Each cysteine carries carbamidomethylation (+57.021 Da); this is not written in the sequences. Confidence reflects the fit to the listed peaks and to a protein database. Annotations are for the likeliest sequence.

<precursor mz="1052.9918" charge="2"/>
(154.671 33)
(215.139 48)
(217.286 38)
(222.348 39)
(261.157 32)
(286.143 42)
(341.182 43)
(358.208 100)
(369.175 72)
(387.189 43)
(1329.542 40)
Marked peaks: [(261.157, "y2"), (358.208, "y3"), (286.143, "b3"), (387.189, "b4"), (341.182, "y3-17"), (369.175, "b4-18"), (215.139, "internal IT")]
Rank 1: DGITLEFTEFTDYSQPNK [60%]

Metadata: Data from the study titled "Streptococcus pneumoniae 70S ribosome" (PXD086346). The biological material was derived from Streptococcus pneumoniae TIGR4. Sample conditions: strain: TIGR4; material: purified 70S ribosome; genotype: wild type; extract: in-gel trypsin digest, three gel slices. For digestion, trypsin was used. Note that the instrument was Q Exactive HF.